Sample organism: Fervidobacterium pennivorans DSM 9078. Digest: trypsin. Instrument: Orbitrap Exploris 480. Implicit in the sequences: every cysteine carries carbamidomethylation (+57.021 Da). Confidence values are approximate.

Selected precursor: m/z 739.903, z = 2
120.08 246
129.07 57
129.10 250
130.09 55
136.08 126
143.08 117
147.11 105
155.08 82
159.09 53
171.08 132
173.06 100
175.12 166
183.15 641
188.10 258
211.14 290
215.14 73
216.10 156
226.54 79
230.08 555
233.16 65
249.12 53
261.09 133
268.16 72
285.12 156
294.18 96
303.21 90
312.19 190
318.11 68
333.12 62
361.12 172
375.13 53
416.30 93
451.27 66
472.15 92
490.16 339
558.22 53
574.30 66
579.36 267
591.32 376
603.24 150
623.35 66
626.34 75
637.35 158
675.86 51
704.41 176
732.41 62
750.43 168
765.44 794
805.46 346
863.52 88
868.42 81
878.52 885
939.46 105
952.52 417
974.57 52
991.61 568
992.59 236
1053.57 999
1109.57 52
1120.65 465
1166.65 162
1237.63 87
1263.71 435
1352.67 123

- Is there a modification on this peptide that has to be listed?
  Nope.

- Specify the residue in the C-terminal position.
  Arginine, written R.

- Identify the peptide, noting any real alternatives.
  NTPITFTLPYGVR
Conf.: very strong

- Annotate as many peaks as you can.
  y(1)	175.12
y(5)	591.32
y(6)	704.41
y(7)	805.46
y(8)	952.52
y(9)	1053.57
y(10)	1166.65
y(11)	1263.71
b(2)	216.10
y(5)-NH3	574.30
y(11)-H2O^2	623.35
a(2)	188.10
int(TPI-H2O)	294.18
int(TPI)	312.19
immonium F	120.08
immonium Y	136.08

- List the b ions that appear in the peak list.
  b2.

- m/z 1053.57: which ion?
  The peak at m/z 1053.57 is assigned to y(9), which represents the last 9 residues (TFTLPYGVR), charge 1+.

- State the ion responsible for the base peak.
  m/z 1053.57 represents y(9), namely the last 9 residues (TFTLPYGVR), charge 1+.